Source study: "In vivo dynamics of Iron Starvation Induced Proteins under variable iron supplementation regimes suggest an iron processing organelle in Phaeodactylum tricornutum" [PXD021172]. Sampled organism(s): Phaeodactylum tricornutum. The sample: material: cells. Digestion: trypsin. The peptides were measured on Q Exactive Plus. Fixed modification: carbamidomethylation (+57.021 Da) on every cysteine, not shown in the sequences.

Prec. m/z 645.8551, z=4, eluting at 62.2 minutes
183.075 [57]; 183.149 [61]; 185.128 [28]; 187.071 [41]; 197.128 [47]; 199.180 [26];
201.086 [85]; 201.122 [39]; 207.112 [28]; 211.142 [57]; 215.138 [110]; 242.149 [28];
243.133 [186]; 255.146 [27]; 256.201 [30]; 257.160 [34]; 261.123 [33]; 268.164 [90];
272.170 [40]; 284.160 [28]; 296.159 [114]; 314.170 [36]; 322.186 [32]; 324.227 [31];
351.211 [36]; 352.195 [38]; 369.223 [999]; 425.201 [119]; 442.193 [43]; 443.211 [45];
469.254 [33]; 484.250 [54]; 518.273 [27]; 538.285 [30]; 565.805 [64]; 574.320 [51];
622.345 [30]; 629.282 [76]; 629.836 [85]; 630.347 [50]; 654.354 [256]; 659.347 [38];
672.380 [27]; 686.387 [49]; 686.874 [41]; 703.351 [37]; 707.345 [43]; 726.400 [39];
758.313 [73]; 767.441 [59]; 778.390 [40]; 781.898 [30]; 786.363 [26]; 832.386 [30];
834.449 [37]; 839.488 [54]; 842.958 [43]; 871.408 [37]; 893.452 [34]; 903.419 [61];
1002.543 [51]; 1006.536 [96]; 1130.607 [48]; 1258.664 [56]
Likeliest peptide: EAIELPLLQHHLYQQIGIDPPR, 90%
Modifications: none | Matched intensity: 61% | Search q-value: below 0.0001 | Stretches of unproven order: E1-A2, L5-Q15, G17-I18, P21-R22
Fragment annotation: 183.075 [b2-H2O], 183.149 [internal-LP-CO], 185.128 [internal-AI], 201.086 [b2], 211.142 [internal-LP], 215.138 [internal-IE-CO], 242.149 [internal-LQ], 243.133 [internal-IE], 255.146 [y2-NH3], 272.170 [y2], 296.159 [b3-H2O], 314.170 [b3], 324.227 [internal-LPL], 351.211 [y3-H2O], 352.195 [y3-NH3], 369.223 [y3], 425.201 [b4-H2O], 443.211 [b4], 484.250 [y4], 538.285 [b5-H2O], 654.354 [y6], 726.400 [internal-PLLQHH], 767.441 [y7], 834.449 [b14-H2O^2+], 1006.536 [y9-NH3]